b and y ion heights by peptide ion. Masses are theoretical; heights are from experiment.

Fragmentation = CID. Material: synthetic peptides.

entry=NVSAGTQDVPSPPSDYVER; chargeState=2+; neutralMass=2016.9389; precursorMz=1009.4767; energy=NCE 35
# m/z	I(rel)	Ion
301.15	1	b3
304.16	1	y2
372.19	1	b4
403.23	1	y3
429.21	1	b5
525.25	1	y9++
530.26	1	b6
566.29	2	y4
623.31	1	y11++
658.32	1	b7
681.32	1	y5
768.35	1	y6
773.34	6	b8
795.38	1	y14++
823.89	1	y15++
859.41	3	y16++
865.41	2	y7
872.41	25	b9
902.92	13	y17++
952.46	2	y18++
962.46	31	y8
969.46	2	b10
1049.49	3	y9
1056.50	8	b11
1146.54	100	y10
1153.55	1	b12
1245.61	10	y11
1250.60	1	b13
1337.63	1	b14
1360.64	6	y12
1452.66	1	b15
1488.70	3	y13
1589.74	1	y14
1615.72	1	b16
1646.77	3	y15
1714.79	1	b17
1717.80	1	y16
1804.83	1	y17
1843.83	2	b18
END

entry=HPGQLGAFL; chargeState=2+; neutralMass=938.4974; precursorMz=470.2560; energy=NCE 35
# m/z	I(rel)	Ion
132.10	1	y1
235.12	10	b2
279.17	66	y2
292.14	1	b3
295.66	1	b6++
331.17	6	b7++
350.21	3	y3
404.71	80	b8++
407.23	7	y4
420.20	7	b4
520.31	6	y5
533.28	11	b5
590.30	5	b6
648.37	1	y6
661.34	100	b7
705.39	7	y7
802.45	1	y8
808.41	75	b8
END

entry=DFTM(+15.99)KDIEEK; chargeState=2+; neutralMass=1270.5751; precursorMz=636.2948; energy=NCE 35
# m/z	I(rel)	Ion
263.10	6	b2
276.16	40	y2
320.14	1	b5++
364.15	6	b3
381.21	1	y6++
405.20	9	y3
434.20	1	b7++
454.72	7	y7++
498.72	1	b8++
505.25	34	y8++
511.19	4	b4
518.28	51	y4
563.24	3	b9++
578.78	100	y9++
639.28	1	b5
754.31	32	b6
761.40	20	y6
867.39	17	b7
908.44	12	y7
996.43	51	b8
1009.49	13	y8
1125.48	11	b9
END

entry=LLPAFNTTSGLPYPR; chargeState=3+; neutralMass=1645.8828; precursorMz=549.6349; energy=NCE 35
# m/z	I(rel)	Ion
175.12	1	y1
218.12	1	y3++
227.18	18	b2
266.65	2	y4++
272.17	1	y2
323.19	1	y5++
324.23	1	b3
395.22	1	y7++
395.27	1	b4
435.24	1	y3
496.26	1	y9++
532.29	8	y4
542.33	1	b5
553.29	1	y10++
626.82	1	y11++
645.37	1	y5
656.38	1	b6
662.34	1	y12++
702.39	100	y6
710.86	19	y13++
789.43	1	y7
858.47	1	b8
945.50	1	b9
991.52	1	y9
1002.53	1	b10
1115.61	1	b11
1212.66	1	b12
END

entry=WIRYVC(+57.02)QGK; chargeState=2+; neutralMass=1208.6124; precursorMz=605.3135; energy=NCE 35
# m/z	I(rel)	Ion
204.13	21	y2
296.15	4	y5++
300.17	16	b2
310.17	3	b4++
332.19	11	y3
439.72	15	b6++
455.73	10	y7++
456.27	34	b3
492.22	64	y4
503.75	8	b7++
512.27	32	y8++
532.26	13	b8++
591.29	15	y5
619.34	16	b4
718.40	100	b5
754.36	40	y6
878.43	58	b6
910.46	47	y7
1006.49	87	b7
1023.54	8	y8
1063.51	72	b8
END

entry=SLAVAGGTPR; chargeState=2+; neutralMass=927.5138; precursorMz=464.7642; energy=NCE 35
# m/z	I(rel)	Ion
175.12	2	y1
201.12	15	b2
244.13	1	y5++
272.16	40	b3
272.17	40	y2
329.19	3	y7++
364.71	10	y8++
371.23	47	b4
373.22	10	y3
421.25	2	y9++
430.24	25	y4
442.27	67	b5
487.26	100	y5
499.29	14	b6
556.31	6	b7
558.30	97	y6
657.36	34	b8
657.37	34	y7
728.40	31	y8
754.41	1	b9
841.49	1	y9
END

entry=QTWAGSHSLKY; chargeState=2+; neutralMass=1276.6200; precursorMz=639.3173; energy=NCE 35
# m/z	I(rel)	Ion
182.08	4	y1
230.11	2	b2
310.18	17	y2
324.18	1	y5++
396.21	2	y7++
416.19	4	b3
423.26	5	y3
428.19	7	b8++
484.73	4	b9++
487.23	4	b4
510.29	6	y4
524.76	10	y9++
544.25	3	b5
548.78	100	b10++
575.29	12	y10++
647.35	2	y5
734.38	4	y6
768.34	6	b7
791.40	16	y7
855.37	4	b8
862.44	10	y8
968.46	16	b9
1048.52	9	y9
1096.55	9	b10
1149.57	1	y10
END

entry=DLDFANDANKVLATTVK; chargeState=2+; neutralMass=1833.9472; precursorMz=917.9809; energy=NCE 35
# m/z	I(rel)	Ion
344.15	13	b3
347.23	8	y3
430.28	2	y8++
448.28	15	y4
487.31	2	y9++
491.21	3	b4
519.31	17	y5
522.82	2	y10++
562.25	11	b5
580.34	2	y11++
602.29	5	b11++
632.40	27	y6
637.36	13	y12++
658.83	5	b12++
672.88	16	y13++
676.29	4	b6
694.35	7	b13++
731.47	19	y7
746.41	100	y14++
791.32	8	b7
795.39	4	b15++
803.93	24	y15++
844.93	6	b16++
859.56	9	y8
860.47	54	y16++
862.36	4	b8
973.60	14	y9
976.40	5	b9
1044.64	33	y10
1104.50	6	b10
1159.67	18	y11
1203.56	24	b11
1273.71	30	y12
1316.65	20	b12
1344.75	20	y13
1387.69	11	b13
1488.73	8	b14
1491.82	3	y14
1589.78	4	b15
1606.84	1	y15
1688.85	4	b16
END

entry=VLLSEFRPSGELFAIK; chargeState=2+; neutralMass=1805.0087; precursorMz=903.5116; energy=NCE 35
# m/z	I(rel)	Ion
260.20	4	y2
326.24	3	b3
331.23	13	y3
413.28	2	b4
478.30	9	y4
515.29	1	b9++
542.32	5	b5
543.80	3	b10++
559.32	3	y10++
591.39	19	y5
608.32	16	b11++
632.86	27	y11++
664.86	23	b12++
689.39	11	b6
697.38	4	y12++
720.43	4	y6
738.40	35	b13++
740.89	19	y13++
773.92	42	b14++
777.45	4	y7
797.44	34	y14++
830.46	6	b15++
845.49	66	b7
853.98	13	y15++
864.48	4	y8
961.54	48	y9
1029.57	7	b9
1086.59	10	b10
1117.64	13	y10
1215.64	66	b11
1264.70	25	y11
1328.72	49	b12
1393.75	7	y12
1475.79	42	b13
1480.78	10	y13
1546.83	100	b14
1593.86	7	y14
1659.91	69	b15
END

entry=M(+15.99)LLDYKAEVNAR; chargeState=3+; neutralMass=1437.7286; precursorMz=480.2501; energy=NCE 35
# m/z	I(rel)	Ion
175.12	1	y1
180.60	1	y3++
230.14	1	y4++
246.16	1	y2
261.13	10	b2
294.66	1	y5++
330.18	1	y6++
360.20	6	y3
374.21	9	b3
390.70	1	b6++
394.22	5	y7++
426.22	3	b7++
459.27	100	y4
475.76	1	y8++
489.24	10	b4
490.74	4	b8++
533.27	26	y9++
540.28	1	b9++
588.31	7	y5
589.81	56	y10++
597.30	1	b10++
646.35	10	y11++
652.30	3	b5
659.35	25	y6
780.40	1	b6
787.44	1	y7
851.43	1	b7
950.51	1	y8
980.48	1	b8
1065.53	1	y9
1079.54	1	b9
1178.62	1	y10
END

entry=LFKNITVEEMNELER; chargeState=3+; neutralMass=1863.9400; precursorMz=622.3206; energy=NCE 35
# m/z	I(rel)	Ion
175.12	1	y1
195.13	1	b3++
209.13	1	y3++
252.15	1	b4++
261.16	9	b2
273.65	1	y4++
304.16	34	y2
330.67	7	y5++
359.22	9	b6++
389.25	5	b3
396.19	16	y6++
408.75	9	b7++
417.25	46	y3
460.71	7	y7++
473.27	22	b8++
503.30	5	b4
525.23	23	y8++
537.80	32	b9++
546.29	34	y4
574.77	11	y9++
603.32	38	b10++
616.38	21	b5
660.33	100	y5
660.34	100	b11++
717.43	29	b6
724.86	31	b12++
738.85	5	y12++
781.40	19	b13++
791.37	48	y6
802.90	18	y13++
816.50	44	b7
845.92	9	b14++
876.44	7	y14++
920.41	32	y7
945.54	16	b8
1049.46	24	y8
1074.58	16	b9
1148.53	3	y9
1205.62	3	b10
1249.57	1	y10
1319.67	1	b11
1362.66	1	y11
1448.71	1	b12
END

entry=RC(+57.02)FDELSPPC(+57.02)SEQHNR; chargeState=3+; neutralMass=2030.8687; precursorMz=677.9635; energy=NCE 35
# m/z	I(rel)	Ion
213.61	1	y3++
289.16	2	y2
290.12	1	b4++
317.14	1	b2
342.16	1	y5++
354.64	1	b5++
385.68	2	y6++
411.18	1	b6++
426.22	5	y3
454.70	3	b7++
464.21	1	b3
465.70	1	y7++
503.23	2	b8++
514.22	8	y8++
554.28	10	y4
562.75	100	y9++
579.23	6	b4
606.26	11	y10++
662.81	3	y11++
683.32	1	y5
708.28	8	b5
727.33	4	y12++
739.81	1	b12++
770.35	4	y6
803.83	1	b13++
821.36	10	b6
858.38	1	y14++
872.36	6	b14++
908.39	52	b7
929.39	10	b15++
930.38	7	y7
938.39	1	y15++
1005.45	1	b8
1027.44	14	y8
1102.50	1	b9
1124.49	7	y9
1211.52	1	y10
1262.53	1	b10
1324.61	1	y11
1349.56	1	b11
1478.60	1	b12
1606.66	1	b13
END

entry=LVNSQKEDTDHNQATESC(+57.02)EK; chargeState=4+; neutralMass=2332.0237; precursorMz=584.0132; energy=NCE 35
# m/z	I(rel)	Ion
213.16	10	b2
218.60	1	y3++
262.11	1	y4++
276.16	1	y2
326.63	1	y5++
327.20	1	b3
335.70	1	b6++
377.16	2	y6++
400.22	1	b7++
401.84	1	y10+++
412.68	1	y7++
414.23	1	b4
436.19	1	y3
440.18	1	y11+++
457.73	1	b8++
461.22	1	b12+++
473.87	1	y12+++
476.71	1	y8++
503.90	11	b13+++
508.26	1	b9++
512.21	1	y13+++
523.22	8	y4
527.58	10	b14+++
533.73	1	y9++
542.29	1	b5
555.22	5	y14+++
561.26	10	b15+++
565.77	3	b10++
602.26	1	y10++
604.28	1	b16+++
633.29	1	b17+++
634.30	2	b11++
640.61	1	y16+++
652.26	11	y5
659.77	1	y11++
669.62	7	y17+++
670.39	3	b6
707.63	100	y18+++
710.29	3	y12++
729.65	1	b19+++
753.31	13	y6
755.35	11	b13++
767.81	4	y13++
790.87	13	b14++
799.43	1	b7
824.35	3	y7
841.39	3	b15++
896.38	1	y15++
905.91	2	b16++
914.46	1	b8
949.43	1	b17++
952.40	1	y8
1003.92	1	y17++
1060.94	1	y18++
1066.45	1	y9
1093.97	1	b19++
1130.53	1	b10
END

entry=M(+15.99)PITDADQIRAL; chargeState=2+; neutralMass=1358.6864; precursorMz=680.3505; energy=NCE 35
# m/z	I(rel)	Ion
203.14	1	y2
245.10	10	b2
358.18	20	b3
358.21	20	y6++
359.24	30	y3
451.24	1	y8++
459.23	8	b4
472.32	14	y4
501.76	2	y9++
558.31	24	y10++
574.25	9	b5
579.28	19	b10++
600.38	32	y5
606.83	15	y11++
614.80	100	b11++
645.29	8	b6
715.41	16	y6
760.32	9	b7
786.45	23	y7
888.38	5	b8
901.47	30	y8
1001.46	13	b9
1002.52	60	y9
1115.61	18	y10
1157.56	1	b10
1212.66	3	y11
1228.60	1	b11
END